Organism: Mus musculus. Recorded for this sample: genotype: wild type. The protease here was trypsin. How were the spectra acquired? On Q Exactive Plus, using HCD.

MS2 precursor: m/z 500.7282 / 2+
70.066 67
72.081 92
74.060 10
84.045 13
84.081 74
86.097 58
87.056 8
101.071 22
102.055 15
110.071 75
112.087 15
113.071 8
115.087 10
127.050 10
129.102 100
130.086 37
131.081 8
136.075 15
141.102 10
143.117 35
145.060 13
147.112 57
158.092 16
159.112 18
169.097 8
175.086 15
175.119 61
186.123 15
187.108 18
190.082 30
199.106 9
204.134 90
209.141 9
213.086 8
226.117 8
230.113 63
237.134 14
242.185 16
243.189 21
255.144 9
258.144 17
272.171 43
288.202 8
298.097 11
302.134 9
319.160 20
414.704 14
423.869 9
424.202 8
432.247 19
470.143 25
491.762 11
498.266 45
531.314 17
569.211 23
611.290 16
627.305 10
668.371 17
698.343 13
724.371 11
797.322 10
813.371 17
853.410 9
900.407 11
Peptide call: (+57.02)-DC(+57.02)HVIDGK [favoured]; else D(+57.02)C(+57.02)HVIDGK [outside chance]
The site of the modification is ambiguous.
From protein: Tubulin polymerization-promoting protein (Tppp, Q7TQD2)
Taxon: Mus musculus
Neutral mass: 999.442 Da
Fragment ions, taking the likeliest candidate: 72.081 imm. V; 84.081 imm. K-NH3; 86.097 imm. L/I; 110.071 imm. H; 129.102 y_1-H2O+; 130.086 y_1-NH3+; 145.060 a_1+; 147.112 y_1+; 186.123 y_2-H2O+; 187.108 y_2-NH3+; 204.134 y_2+; 302.134 y_3-NH3+; 319.160 y_3+; 414.704 y_7++; 432.247 y_4+; 470.143 b_3+; 531.314 y_5+; 569.211 b_4+; 668.371 y_6+; 797.322 b_6+